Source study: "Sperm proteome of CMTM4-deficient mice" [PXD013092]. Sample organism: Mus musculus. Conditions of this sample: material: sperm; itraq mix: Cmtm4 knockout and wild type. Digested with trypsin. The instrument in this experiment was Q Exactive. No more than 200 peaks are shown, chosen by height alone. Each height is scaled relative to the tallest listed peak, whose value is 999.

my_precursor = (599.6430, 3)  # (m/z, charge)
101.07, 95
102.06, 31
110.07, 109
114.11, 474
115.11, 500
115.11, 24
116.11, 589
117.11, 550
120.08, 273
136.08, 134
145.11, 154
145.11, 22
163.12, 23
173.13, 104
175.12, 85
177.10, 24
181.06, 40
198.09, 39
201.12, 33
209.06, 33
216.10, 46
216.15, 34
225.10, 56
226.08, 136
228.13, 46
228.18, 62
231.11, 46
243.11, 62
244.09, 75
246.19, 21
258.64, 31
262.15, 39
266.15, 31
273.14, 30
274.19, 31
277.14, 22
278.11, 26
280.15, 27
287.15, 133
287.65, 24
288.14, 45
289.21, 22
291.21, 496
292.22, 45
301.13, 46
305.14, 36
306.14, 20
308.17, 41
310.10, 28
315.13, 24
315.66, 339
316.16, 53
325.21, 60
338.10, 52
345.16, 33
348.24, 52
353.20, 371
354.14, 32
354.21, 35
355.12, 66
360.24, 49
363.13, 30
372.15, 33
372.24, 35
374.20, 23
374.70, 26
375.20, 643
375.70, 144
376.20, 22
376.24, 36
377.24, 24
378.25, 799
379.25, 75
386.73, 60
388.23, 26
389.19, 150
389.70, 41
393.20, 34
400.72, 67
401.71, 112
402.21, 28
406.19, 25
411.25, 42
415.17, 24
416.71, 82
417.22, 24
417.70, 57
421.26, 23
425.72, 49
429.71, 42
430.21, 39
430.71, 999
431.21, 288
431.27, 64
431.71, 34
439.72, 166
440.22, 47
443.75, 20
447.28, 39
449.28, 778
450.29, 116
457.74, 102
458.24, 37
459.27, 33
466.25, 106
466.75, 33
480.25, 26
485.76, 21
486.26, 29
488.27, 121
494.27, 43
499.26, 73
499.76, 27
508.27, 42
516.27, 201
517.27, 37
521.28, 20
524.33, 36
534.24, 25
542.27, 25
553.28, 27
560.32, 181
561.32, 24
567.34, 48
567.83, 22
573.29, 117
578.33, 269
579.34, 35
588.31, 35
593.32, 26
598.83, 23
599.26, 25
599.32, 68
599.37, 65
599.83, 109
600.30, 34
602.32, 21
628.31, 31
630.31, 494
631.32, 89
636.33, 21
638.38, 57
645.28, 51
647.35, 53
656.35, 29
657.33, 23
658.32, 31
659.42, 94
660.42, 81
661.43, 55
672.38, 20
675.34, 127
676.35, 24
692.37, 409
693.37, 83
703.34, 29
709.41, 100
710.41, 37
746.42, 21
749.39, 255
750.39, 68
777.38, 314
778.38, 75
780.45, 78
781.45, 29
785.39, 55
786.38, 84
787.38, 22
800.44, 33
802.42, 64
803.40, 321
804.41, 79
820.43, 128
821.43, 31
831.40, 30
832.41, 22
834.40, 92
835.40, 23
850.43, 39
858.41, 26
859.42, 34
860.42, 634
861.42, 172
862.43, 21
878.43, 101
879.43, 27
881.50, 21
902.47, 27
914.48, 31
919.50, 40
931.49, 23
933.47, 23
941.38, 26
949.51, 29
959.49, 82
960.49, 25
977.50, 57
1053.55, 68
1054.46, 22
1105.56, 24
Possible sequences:
1. [iTRAQ4plex]-AHYGGFTVQNEASK[iTRAQ4plex] | high
PTMs: an iTRAQ 4-plex tag on the N-terminus and an iTRAQ 4-plex tag on K14; Formula: C74[13C]6H121N21[15N]2O24; Calculated mass: 1795.9097 Da; Mass error: -1.4 ppm; Share of listed intensity explained: 73%; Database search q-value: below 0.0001; From protein: Fibrinogen beta chain (Fgb, Q8K0E8); Location: 344-357; Taxon: Mus musculus; Measured neutral mass: 1795.907 Da; Order not fixed by the main ion series: none
Explained peaks: 430.71 (b7-H2O(2+)) | 378.25 (y2) | 449.28 (y3) | 860.42 (b7-H2O) | 116.11 (tag reporter) | 117.11 (tag reporter) | 115.11 (tag reporter) | 291.21 (y1) | 630.31 (b5) | 114.11 (tag reporter) | 692.37 (y5) | 353.20 (b2) | 315.66 (b5(2+)) | 803.40 (y6-NH3) | 777.38 (b6) | 431.21 (b7-H2O(2+) 13C) | 120.08 (imm F) | 578.33 (y4) | 749.39 (a6) | 516.27 (b3) | 560.32 (y4-H2O) | 861.42 (b7-H2O 13C) | 439.72 (b7(2+)) | 145.11 (tag ion) | 389.19 (b6(2+)) | 226.08 (NE-H2O internal) | 136.08 (imm Y) | 287.15 (b4(2+)) | 820.43 (y6) | 675.34 (y5-NH3) | 488.27 (a3) | 573.29 (b4) | 450.29 (y3 13C) | 401.71 (y6-H2O(2+)) | 110.07 (imm H) | 173.13 (TV-CO internal) | 878.43 (b7) | 101.07 (imm Q) | 631.32 (b5 13C) | 693.37 (y5 13C) | 959.49 (b8-H2O) | 804.41 (y6-NH3 13C) | 244.09 (NE internal) | 379.25 (y2 13C) | 778.38 (b6 13C) | 750.39 (a6 13C) | 431.27 (y3-H2O) | 802.42 (y6-H2O) | 243.11 (QN internal) | 325.21 (a2) | 977.50 (b8) | 316.16 (b5(2+) 13C) | 360.24 (y2-H2O) | 440.22 (b7(2+) 13C) | 216.10 (NE-CO internal) | 301.13 (HY internal) | 228.13 (VQ internal) | 288.14 (GFT-H2O internal) | 292.22 (y1 13C) | 389.70 (b6(2+) 13C) | 919.50 (y7) | 850.43 (a7) | 517.27 (b3 13C) | 354.21 (b2 13C) | 216.15 (b1) | 431.71 (b7-H2O(2+) 13C2) | 201.12 (TV internal) | 372.15 (QNE internal) | 354.14 (QNE-H2O internal) | 274.19 (y1-NH3) | 821.43 (y6 13C) | 102.06 (imm E) | 258.64 (b3(2+)) | 273.14 (HY-CO internal) | 949.51 (a8) | 402.21 (y6-H2O(2+) 13C) | 902.47 (y7-NH3) | 879.43 (b7 13C) | 553.28 (b9(2+)) | 480.25 (b8-H2O(2+)) | 278.11 (YGG internal) | 960.49 (b8-H2O 13C) | 561.32 (y4-H2O 13C) | 1105.56 (b9) | 676.35 (y5-NH3 13C) | 287.65 (b4(2+) 13C) | 315.13 (NEA internal) | 115.11 (tag reporter) | 415.17 (HYGG internal) | 602.32 (a5) | 862.43 (b7-H2O 13C2) | 306.14 (GFT internal)